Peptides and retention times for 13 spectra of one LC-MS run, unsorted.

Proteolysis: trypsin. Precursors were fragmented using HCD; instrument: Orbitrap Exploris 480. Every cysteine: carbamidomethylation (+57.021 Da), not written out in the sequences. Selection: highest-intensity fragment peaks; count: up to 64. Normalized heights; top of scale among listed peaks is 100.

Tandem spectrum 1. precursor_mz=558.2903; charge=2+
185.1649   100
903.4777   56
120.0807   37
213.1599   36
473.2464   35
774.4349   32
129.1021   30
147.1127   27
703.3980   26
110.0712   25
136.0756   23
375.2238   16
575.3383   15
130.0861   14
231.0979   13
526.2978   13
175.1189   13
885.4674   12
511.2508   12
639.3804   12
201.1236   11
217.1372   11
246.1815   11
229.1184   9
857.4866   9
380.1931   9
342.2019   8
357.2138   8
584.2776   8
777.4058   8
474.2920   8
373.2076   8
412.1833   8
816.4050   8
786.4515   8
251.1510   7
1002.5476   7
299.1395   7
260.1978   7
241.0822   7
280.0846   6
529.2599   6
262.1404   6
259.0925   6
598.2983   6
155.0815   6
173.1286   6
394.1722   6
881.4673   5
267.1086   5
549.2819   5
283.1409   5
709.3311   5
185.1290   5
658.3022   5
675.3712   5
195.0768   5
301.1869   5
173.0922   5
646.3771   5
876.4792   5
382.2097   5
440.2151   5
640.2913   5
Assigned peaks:
147.1127 y1
260.1978 y2
526.2978 y4
639.3804 y5
786.4515 y6
857.4866 y7
259.0925 b2
129.1021 y1-H2O
130.0861 y1-NH3
241.0822 b2-H2O
709.3311 b6-H2O
231.0979 a2
549.2819 precursor-H2O++
380.1931 int. LHE
110.0712 imm H
120.0807 imm F
Proposed sequence: EEAFLHEIK (almost certain)
Likely also present: LVEAGATVEVK, charge 2, m/z 558.32; its peaks: b2 213.1599, y2 246.1815, b3 342.2019, y3 375.2238, y4 474.2920, y5 575.3383, y6 646.3771, y7 703.3980, y8 774.4349, y9 903.4777, y10 1002.5476
Eluted at 50.9 min

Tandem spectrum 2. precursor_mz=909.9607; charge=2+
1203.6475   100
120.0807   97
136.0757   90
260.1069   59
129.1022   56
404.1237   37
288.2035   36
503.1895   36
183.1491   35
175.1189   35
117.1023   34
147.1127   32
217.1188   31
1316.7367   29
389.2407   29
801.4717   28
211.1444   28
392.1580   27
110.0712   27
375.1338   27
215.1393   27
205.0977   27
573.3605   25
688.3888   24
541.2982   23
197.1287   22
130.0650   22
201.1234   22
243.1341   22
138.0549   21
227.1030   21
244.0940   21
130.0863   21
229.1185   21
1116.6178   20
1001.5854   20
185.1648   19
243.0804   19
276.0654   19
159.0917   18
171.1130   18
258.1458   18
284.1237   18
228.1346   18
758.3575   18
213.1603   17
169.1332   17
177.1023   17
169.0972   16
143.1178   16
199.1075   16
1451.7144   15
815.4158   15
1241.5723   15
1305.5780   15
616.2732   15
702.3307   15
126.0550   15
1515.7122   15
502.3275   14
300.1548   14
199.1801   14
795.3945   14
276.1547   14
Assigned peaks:
147.1127 y1
276.1547 y2
389.2407 y3
502.3275 y4
573.3605 y5
688.3888 y6
801.4717 y7
1001.5854 y9
1116.6178 y10
1203.6475 y11
1316.7367 y12
260.1069 b2
375.1338 b3
503.1895 b4
616.2732 b5
129.1022 y1-H2O
130.0863 y1-NH3
258.1458 y2-H2O
300.1548 int. LDA
404.1237 int. CDQ
Proposed sequence: VCDQISDSILDAILEK (almost certain)
Eluted at 74.8 min

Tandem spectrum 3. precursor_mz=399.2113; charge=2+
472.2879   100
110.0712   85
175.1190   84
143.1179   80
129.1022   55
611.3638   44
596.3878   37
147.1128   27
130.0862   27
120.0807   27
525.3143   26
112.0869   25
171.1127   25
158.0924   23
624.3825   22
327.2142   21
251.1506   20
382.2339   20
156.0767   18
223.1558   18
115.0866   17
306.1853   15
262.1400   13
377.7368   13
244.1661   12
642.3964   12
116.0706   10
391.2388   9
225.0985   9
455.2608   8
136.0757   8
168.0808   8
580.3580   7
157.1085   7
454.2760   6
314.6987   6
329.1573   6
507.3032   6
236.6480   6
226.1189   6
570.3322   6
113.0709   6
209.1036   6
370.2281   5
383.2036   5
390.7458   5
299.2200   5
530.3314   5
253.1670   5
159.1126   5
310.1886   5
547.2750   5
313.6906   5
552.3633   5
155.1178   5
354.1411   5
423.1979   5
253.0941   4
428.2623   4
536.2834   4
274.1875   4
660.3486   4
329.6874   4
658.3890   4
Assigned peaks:
147.1128 y1
262.1400 y2
547.2750 y5
251.1506 b2
423.1979 b4
536.2834 b5
129.1022 y1-H2O
130.0862 y1-NH3
223.1558 a2
110.0712 imm H
Proposed sequence: HLDGIDK (almost certain)
Eluted at 33.7 min

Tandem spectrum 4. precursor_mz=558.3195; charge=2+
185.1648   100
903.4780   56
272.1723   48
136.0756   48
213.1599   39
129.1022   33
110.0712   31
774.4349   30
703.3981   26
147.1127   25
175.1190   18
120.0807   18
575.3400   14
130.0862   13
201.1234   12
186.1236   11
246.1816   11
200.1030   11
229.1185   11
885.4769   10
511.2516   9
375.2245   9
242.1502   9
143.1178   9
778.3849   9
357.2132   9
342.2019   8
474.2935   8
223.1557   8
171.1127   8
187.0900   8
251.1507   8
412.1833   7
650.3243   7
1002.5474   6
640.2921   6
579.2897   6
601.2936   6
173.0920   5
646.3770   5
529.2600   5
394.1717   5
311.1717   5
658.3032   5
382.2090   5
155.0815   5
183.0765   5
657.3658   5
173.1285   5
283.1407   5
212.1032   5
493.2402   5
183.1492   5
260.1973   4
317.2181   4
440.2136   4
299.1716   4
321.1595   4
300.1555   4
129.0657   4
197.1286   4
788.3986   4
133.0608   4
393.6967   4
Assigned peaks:
147.1127 y1
246.1816 y2
375.2245 y3
474.2935 y4
575.3400 y5
646.3770 y6
703.3981 y7
774.4349 y8
903.4780 y9
1002.5474 y10
213.1599 b2
342.2019 b3
129.1022 y1-H2O
130.0862 y1-NH3
357.2132 y3-H2O
185.1648 a2
129.0657 int. AG
155.0815 int. AT-H2O
173.0920 int. AT
173.1285 int. TV-CO
200.1030 int. AGA
201.1234 int. TV
229.1185 int. VE
300.1555 int. VEA
Proposed sequence: LVEAGATVEVK (almost certain)
Eluted at 51.7 min

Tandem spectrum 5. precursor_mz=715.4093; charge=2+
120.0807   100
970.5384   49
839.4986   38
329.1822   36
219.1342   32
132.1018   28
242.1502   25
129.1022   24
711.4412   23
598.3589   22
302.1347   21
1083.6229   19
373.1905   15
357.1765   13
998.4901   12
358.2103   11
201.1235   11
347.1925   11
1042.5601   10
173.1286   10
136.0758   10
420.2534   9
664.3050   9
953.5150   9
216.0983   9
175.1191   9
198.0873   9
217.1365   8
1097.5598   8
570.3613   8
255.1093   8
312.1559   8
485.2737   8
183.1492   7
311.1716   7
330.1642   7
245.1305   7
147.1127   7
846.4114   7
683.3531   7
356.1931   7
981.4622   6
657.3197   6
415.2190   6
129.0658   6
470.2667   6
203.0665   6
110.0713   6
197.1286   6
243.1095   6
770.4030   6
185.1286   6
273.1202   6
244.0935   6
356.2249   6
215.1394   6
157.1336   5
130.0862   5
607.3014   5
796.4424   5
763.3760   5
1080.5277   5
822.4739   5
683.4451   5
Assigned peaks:
132.1018 y1
219.1342 y2
347.1925 y3
356.2249 b3
485.2737 b4
598.3589 b5
711.4412 b6
839.4986 b7
420.2534 b7++
970.5384 b8
1083.6229 b9
201.1235 y2-H2O
329.1822 y3-H2O
330.1642 y3-NH3
822.4739 b7-NH3
953.5150 b8-NH3
570.3613 a5
683.4451 a6
357.1765 int. INE
373.1905 int. IQM
Proposed sequence: KINEIIQMIQSL (almost certain)
Eluted at 75.9 min

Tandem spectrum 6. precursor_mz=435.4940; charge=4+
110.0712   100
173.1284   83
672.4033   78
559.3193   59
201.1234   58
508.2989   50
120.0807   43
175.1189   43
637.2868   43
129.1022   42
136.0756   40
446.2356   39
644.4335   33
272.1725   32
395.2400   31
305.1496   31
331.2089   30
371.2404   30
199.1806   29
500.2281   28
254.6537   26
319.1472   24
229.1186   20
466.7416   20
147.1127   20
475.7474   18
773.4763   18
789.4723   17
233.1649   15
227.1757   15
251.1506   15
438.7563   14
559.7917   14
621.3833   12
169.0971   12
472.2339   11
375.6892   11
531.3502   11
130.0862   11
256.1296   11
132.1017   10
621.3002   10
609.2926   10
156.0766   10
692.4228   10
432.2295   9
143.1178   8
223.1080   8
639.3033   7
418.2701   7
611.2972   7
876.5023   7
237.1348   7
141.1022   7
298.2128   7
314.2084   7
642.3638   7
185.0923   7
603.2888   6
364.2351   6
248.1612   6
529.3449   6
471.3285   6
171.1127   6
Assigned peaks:
175.1189 y1
272.1725 y2
371.2404 y3
508.2989 y4
254.6537 y4++
621.3833 y5
692.4228 y6
789.4723 y7
395.2400 y7++
876.5023 y8
438.7563 y8++
500.2281 b4
637.2868 b5
319.1472 b5++
375.6892 b6++
432.2295 b7++
475.7474 b8++
559.7917 b10++
466.7416 b8-H2O++
472.2339 a4
609.2926 a5
256.1296 int. SPA
314.2084 int. ILS
364.2351 int. HIL
110.0712 imm H
Proposed sequence: DRPMHILSPAIHVPR (almost certain)
Eluted at 53.8 min

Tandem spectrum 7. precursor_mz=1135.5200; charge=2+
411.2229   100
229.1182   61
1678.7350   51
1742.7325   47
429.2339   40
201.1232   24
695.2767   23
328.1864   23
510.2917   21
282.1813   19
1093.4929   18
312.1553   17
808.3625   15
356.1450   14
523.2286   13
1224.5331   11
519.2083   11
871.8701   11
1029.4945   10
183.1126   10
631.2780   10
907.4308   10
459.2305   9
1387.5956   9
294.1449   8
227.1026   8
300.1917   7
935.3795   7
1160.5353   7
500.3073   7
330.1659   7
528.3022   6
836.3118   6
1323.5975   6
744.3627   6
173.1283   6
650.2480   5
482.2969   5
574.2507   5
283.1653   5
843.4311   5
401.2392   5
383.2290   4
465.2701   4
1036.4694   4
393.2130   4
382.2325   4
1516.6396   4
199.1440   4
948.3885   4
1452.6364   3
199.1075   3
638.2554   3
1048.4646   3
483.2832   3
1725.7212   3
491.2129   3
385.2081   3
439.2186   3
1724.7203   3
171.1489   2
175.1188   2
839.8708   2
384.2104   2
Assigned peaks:
175.1188 y1
523.2286 y4
638.2554 y5
695.2767 y6
808.3625 y7
907.4308 y8
1036.4694 y9
1093.4929 y10
1224.5331 y11
1387.5956 y12
1516.6396 y13
1742.7325 y15
871.8701 y15++
229.1182 b2
328.1864 b3
429.2339 b4
528.3022 b5
459.2305 y4-CH4SO
631.2780 y6-CH4SO
744.3627 y7-CH4SO
843.4311 y8-CH4SO
1029.4945 y10-CH4SO
1160.5353 y11-CH4SO
1323.5975 y12-CH4SO
1452.6364 y13-CH4SO
1678.7350 y15-CH4SO
1724.7203 y15-H2O
1725.7212 y15-NH3
839.8708 y15-CH4SO++
411.2229 b4-H2O
510.2917 b5-H2O
201.1232 a2
300.1917 a3
401.2392 a4
500.3073 a5
199.1075 int. PE-CO
227.1026 int. PE
312.1553 int. EVT-H2O
330.1659 int. EVT
356.1450 int. PEE
385.2081 int. VIGD
519.2083 int. PEEY
650.2480 int. PEEYM
Proposed sequence: VEVTVPEEYMGEVIGDM(+15.99)NSR (almost certain)
Eluted at 66.5 min

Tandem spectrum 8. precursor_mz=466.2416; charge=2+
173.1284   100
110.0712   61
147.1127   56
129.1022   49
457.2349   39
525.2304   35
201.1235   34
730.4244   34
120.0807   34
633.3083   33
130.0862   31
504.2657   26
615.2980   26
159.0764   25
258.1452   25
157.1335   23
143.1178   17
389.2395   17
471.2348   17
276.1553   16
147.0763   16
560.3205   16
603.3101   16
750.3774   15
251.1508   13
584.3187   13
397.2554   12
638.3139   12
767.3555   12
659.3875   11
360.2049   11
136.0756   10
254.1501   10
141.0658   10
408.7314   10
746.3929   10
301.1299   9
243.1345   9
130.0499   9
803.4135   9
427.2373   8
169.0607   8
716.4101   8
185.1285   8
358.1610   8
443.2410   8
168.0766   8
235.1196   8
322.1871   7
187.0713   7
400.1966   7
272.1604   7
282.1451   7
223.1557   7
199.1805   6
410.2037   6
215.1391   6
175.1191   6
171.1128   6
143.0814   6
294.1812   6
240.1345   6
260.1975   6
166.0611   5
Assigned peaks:
147.1127 y1
276.1553 y2
389.2395 y3
504.2657 y4
633.3083 y5
746.3929 y6
803.4135 y7
129.1022 y1-H2O
130.0862 y1-NH3
258.1452 y2-H2O
615.2980 y5-H2O
168.0766 b2-H2O
169.0607 b2-NH3
282.1451 b3-NH3
410.2037 b4-H2O
525.2304 b5-H2O
638.3139 b6-H2O
767.3555 b7-H2O
457.2349 precursor-H2O++
358.1610 int. LED
Proposed sequence: QGLEDLEK (almost certain)
Eluted at 47.5 min

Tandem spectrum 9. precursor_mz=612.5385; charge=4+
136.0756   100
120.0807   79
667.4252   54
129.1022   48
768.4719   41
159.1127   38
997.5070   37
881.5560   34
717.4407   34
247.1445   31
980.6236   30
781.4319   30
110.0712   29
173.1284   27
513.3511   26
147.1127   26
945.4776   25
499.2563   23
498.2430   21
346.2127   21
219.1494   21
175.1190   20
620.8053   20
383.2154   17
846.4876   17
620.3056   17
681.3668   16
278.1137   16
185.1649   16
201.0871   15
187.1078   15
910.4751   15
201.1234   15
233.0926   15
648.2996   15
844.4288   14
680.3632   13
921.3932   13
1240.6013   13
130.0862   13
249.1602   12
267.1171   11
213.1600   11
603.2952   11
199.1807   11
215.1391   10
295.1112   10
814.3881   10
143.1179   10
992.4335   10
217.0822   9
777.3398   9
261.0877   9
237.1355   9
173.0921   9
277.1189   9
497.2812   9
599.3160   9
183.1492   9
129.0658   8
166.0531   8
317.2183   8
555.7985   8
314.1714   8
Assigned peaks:
175.1190 y1
383.2154 y3
498.2430 y4
781.4319 y7
910.4751 y8
997.5070 y9
499.2563 y9++
555.7985 y10++
599.3160 y11++
648.2996 b5
777.3398 b6
921.3932 b8
992.4335 b9
120.0807 b2-H2O++
620.3056 a5
110.0712 imm H
Proposed sequence: KQDFEESGAEESLSEGLIDHAR (almost certain)
Eluted at 56.0 min

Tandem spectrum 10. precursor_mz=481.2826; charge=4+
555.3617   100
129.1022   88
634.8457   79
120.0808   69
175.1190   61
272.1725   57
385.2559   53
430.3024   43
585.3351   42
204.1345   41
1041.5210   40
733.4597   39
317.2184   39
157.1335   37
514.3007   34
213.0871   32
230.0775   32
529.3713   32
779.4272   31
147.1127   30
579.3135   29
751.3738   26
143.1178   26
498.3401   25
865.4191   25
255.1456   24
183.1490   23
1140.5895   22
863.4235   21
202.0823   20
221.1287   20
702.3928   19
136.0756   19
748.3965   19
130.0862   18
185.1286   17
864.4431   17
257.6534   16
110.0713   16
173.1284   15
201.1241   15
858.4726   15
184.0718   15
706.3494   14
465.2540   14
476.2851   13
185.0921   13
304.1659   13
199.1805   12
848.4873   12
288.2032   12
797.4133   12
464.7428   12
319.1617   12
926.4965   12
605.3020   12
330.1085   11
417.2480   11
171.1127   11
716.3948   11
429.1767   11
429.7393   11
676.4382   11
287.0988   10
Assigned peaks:
175.1190 y1
272.1725 y2
385.2559 y3
498.3401 y4
555.3617 y5
476.2851 b8++
634.8457 b11++
255.1456 y2-NH3
Proposed sequence: KVDEIRPITTDVGLLPR (almost certain)
Eluted at 58.8 min

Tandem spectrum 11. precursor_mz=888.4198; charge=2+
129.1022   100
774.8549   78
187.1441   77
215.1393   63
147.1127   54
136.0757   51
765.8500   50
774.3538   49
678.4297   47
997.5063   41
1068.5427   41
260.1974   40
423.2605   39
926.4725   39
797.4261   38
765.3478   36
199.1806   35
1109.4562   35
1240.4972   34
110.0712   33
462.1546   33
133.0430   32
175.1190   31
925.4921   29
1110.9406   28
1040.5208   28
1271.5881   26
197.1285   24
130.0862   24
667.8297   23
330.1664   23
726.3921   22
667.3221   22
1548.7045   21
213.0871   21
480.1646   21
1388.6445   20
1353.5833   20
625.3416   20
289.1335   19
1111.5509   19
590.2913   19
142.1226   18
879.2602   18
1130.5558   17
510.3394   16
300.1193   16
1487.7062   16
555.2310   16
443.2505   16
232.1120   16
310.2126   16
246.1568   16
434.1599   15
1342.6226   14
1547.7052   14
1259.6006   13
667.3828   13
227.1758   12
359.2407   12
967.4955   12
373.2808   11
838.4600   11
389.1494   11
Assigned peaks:
147.1127 y1
260.1974 y2
423.2605 y3
667.3828 y5
967.4955 y8
1130.5558 y9
1259.6006 y10
1388.6445 y11
1487.7062 y12
289.1335 b2
1109.4562 b9
555.2310 b9++
1240.4972 b10
1353.5833 b11
129.1022 y1-H2O
130.0862 y1-NH3
389.1494 int. CVE
133.0430 imm C(cam)
136.0757 imm Y
Proposed sequence: KCVEEYNADMIYLK (almost certain)
Eluted at 55.8 min

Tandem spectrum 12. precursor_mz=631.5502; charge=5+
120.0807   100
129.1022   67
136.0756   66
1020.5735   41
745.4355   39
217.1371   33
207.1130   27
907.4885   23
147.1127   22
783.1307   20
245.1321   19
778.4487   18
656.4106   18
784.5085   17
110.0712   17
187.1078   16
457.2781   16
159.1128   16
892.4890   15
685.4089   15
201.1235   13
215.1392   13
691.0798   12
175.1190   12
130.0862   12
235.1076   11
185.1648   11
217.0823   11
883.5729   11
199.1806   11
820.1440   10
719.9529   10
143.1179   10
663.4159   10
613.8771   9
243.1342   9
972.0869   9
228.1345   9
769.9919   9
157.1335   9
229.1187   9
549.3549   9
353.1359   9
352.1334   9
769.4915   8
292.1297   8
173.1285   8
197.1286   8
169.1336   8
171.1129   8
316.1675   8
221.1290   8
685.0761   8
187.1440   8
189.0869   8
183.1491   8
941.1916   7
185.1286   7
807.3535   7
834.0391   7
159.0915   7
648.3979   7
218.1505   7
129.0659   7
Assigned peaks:
147.1127 y1
218.1505 y2
457.2781 y5
656.4106 y7
784.5085 y8
883.5729 y9
549.3549 y11++
613.8771 y12++
663.4159 y13++
719.9529 y14++
769.4915 y15++
972.0869 y18++
648.3979 y18+++
691.0798 y19+++
745.4355 y20+++
783.1307 y21+++
187.1078 b2
807.3535 b7
129.1022 y1-H2O
130.0862 y1-NH3
201.1235 y2-NH3
316.1675 b3-H2O
159.1128 a2
187.1440 int. TL-CO
189.0869 int. SE-CO
197.1286 int. TL-H2O
207.1130 int. SF-CO
215.1392 int. TL
217.0823 int. SE
229.1187 int. VE
235.1076 int. SF
292.1297 int. YQ
120.0807 imm F
136.0756 imm Y
769.9919 y15++ iso1
Proposed sequence: VSFSEEQLYQNYKVLVETLVKAKPAAAK (almost certain)
Eluted at 72.6 min

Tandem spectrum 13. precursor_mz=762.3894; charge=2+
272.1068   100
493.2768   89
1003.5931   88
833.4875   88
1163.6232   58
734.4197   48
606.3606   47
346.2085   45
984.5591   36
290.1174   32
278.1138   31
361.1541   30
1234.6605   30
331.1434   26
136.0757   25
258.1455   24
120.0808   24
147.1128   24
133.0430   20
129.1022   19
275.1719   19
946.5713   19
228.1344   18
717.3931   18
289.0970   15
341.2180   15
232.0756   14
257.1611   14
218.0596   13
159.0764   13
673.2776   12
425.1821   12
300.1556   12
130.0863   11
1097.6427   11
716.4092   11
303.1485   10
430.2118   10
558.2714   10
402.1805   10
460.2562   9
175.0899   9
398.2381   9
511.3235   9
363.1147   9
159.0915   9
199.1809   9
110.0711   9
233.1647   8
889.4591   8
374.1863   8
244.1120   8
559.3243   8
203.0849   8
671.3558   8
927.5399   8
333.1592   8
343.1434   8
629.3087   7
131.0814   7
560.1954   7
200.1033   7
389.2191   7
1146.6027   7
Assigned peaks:
147.1128 y1
275.1719 y2
346.2085 y3
493.2768 y4
606.3606 y5
734.4197 y6
833.4875 y7
946.5713 y8
1003.5931 y9
1163.6232 y10
1234.6605 y11
159.0764 b2
290.1174 b3
361.1541 b4
129.1022 y1-H2O
130.0863 y1-NH3
257.1611 y2-H2O
258.1455 y2-NH3
717.3931 y6-NH3
1146.6027 y10-NH3
272.1068 b3-H2O
343.1434 b4-H2O
560.1954 b6-H2O
673.2776 b7-H2O
131.0814 a2
333.1592 a4
175.0899 int. MA-CO
200.1033 int. AQ
203.0849 int. MA
218.0596 int. CG
228.1344 int. VQ
232.0756 int. AC
289.0970 int. ACG
331.1434 int. CGI
341.2180 int. IVQ
363.1147 int. MAC
389.2191 int. QIF
398.2381 int. GIVQ
402.1805 int. ACGI
430.2118 int. CGIV
460.2562 int. QIFA
120.0808 imm F
133.0430 imm C(cam)
Proposed sequence: GTMACGIVQIFAQK (almost certain)
Eluted at 68.2 min